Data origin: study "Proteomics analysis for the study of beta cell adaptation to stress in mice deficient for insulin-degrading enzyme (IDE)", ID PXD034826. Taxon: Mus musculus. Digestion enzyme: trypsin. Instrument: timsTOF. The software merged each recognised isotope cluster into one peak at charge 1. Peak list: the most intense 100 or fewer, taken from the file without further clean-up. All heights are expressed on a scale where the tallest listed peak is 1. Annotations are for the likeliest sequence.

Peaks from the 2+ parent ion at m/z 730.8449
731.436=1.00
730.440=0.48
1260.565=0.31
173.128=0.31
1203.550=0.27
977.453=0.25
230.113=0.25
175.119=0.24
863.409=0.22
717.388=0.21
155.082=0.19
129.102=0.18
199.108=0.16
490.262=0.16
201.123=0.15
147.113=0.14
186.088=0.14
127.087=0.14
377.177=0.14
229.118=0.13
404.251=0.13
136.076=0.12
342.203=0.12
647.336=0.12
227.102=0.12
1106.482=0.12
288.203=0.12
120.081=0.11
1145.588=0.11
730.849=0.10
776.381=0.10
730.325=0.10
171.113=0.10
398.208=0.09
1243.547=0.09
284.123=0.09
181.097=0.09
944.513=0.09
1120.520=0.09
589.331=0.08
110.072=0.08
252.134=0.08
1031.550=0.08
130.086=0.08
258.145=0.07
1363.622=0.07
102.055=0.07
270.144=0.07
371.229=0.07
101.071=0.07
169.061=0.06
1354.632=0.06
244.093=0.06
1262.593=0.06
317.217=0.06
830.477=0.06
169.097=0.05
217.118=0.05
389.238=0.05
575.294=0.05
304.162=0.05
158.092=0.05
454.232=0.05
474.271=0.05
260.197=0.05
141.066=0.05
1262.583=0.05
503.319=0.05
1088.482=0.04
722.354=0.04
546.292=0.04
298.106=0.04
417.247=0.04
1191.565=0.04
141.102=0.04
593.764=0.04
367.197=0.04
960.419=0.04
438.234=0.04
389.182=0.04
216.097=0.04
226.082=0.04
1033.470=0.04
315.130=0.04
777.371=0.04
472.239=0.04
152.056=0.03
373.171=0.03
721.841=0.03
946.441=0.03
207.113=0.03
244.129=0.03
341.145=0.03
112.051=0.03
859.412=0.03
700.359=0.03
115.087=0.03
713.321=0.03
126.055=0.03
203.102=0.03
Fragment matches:
175.119	y1 +R
304.162	y2 +E
417.247	y3 +L
546.292	y4 +E
647.336	y5 +T
776.381	y6 +E
863.409	y7 +S
977.453	y8 +N
1203.550	y10 +PE
1260.565	y11 +G
201.123	b2 +SL
258.145	b3 +G
158.092	y1-NH3
960.419	y8-NH3
1088.482	y9-H2O
593.764	y10-NH3²⁺
1243.547	y11-NH3
173.128	a2
721.841	p-H2O²⁺
730.849	p²⁺
284.123	int. GPE
341.145	int. PEN
102.055	imm(E)
Sequence: SLGPENSETELER
Certainty: almost certain
Modifications: none; Elemental formula: C59H97N17O26; Theoretical neutral mass: 1459.6791 Da; Precursor mass error: -2.6 ppm; Matched intensity: 28%; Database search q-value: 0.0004; From protein: Shootin-1 (Shtn1, Q8K2Q9); Location: 467-479; Measured neutral mass: 1459.675 Da; Residues whose order the peaks leave open: S1-L2, P4-E5